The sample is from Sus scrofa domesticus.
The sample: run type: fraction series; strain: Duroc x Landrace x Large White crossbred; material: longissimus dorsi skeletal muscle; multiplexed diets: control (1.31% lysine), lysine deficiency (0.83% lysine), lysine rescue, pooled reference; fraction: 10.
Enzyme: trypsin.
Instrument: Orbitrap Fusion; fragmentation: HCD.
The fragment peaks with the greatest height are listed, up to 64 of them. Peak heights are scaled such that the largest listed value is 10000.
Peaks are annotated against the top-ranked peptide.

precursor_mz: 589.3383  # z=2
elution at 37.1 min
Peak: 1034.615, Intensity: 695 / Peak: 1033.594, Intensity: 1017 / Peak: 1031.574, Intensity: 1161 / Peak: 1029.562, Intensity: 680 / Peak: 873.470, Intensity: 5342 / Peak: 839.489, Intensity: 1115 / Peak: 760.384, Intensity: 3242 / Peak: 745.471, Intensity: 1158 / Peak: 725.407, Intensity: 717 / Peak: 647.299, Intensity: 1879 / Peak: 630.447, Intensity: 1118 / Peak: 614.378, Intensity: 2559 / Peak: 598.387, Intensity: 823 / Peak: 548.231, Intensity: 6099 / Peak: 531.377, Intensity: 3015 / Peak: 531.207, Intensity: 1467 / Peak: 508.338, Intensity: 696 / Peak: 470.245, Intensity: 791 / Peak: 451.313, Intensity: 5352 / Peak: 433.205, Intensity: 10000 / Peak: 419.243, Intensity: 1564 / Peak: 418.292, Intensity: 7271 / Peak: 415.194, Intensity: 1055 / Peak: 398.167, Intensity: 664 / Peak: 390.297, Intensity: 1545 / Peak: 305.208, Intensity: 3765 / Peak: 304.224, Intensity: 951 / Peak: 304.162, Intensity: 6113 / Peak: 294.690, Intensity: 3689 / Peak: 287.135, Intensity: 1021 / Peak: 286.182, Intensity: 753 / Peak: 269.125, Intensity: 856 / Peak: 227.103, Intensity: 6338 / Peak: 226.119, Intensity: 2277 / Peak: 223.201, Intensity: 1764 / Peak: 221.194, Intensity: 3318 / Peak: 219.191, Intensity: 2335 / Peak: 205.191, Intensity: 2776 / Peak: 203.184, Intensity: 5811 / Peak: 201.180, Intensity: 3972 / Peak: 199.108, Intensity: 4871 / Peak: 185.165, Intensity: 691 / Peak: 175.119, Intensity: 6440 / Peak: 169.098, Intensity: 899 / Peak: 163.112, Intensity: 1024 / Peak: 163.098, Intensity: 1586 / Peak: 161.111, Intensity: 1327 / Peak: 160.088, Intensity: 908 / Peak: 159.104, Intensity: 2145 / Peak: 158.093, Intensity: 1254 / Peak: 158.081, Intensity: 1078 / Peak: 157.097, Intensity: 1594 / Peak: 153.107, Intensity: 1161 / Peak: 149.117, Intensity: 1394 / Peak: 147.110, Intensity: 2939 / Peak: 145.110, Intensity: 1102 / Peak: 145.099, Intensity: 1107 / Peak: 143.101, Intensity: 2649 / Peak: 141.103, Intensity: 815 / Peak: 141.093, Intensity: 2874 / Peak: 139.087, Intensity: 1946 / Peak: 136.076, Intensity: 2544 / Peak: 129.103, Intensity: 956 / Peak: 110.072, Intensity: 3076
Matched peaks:
mz,ion
158.093,y1-NH3
175.119,y1
287.135,y2-NH3
304.162,y2
390.297,a1
415.194,y3-H2O
418.292,b1
433.205,y3
531.207,y4-NH3
531.377,b2
548.231,y4
630.447,b3
647.299,y5
745.471,b4
760.384,y6
Rank 1: [iTRAQ8plex]-ILVDEER
Certainty: near certain
Monoisotopic mass: 1176.6657 Da
Share of listed intensity explained: 34%